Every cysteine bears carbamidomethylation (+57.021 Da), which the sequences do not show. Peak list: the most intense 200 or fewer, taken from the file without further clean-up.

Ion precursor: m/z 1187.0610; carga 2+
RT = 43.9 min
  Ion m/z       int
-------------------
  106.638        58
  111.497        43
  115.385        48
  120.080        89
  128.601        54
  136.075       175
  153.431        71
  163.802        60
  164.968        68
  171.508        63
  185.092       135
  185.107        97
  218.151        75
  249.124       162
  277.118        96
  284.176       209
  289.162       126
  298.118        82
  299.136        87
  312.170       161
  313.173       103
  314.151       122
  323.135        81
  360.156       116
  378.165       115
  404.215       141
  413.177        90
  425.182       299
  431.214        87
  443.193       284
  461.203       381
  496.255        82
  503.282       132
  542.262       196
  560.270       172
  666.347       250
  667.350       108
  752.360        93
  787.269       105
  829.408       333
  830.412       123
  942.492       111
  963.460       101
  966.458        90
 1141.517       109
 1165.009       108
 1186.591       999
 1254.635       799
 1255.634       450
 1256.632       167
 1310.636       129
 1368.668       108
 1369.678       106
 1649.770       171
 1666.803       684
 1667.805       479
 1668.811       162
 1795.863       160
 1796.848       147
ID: EFTTVEPNSNPNTLYYVDAAK
Estimated confidence: 0.99
Competing matches: none
Mods: none
Molecular formula: C106H157N25O37
Calculated mass: 2372.1172 Da
Cleavages seen: 12 of 20
Measured neutral mass: 2372.107 Da
Explained peaks:
ion	m/z
imm F	120.080
imm Y	136.075
y(2)+	218.151
a(2)+	249.124
b(2)+	277.118
internal PNS	299.136
b(3)-H2O+	360.156
b(3)+	378.165
y(4)+	404.215
internal PNSN	413.177
internal TTVE	431.214
b(4)-H2O+	461.203
y(5)+	503.282
b(5)-H2O+	560.270
y(6)+	666.347
y(6)+ iso1	667.350
internal PNTLYY	752.360
y(7)+	829.408
y(7)+ iso1	830.412
y(8)+	942.492
y(11)+	1254.635
y(11)+ iso1	1255.634
y(11)+ iso2	1256.632
y(12)+	1368.668
y(12)+ iso1	1369.678
y(15)-NH3+	1649.770
y(15)+	1666.803
y(15)+ iso1	1667.805
y(15)+ iso2	1668.811
y(16)+	1795.863

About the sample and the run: The biological material was derived from Prevotella intermedia ATCC 25611 = DSM 20706. Conditions of this sample: strain: ATCC 25611. The proteins underwent trypsin digestion. Acquisition was done on Orbitrap Fusion Lumos.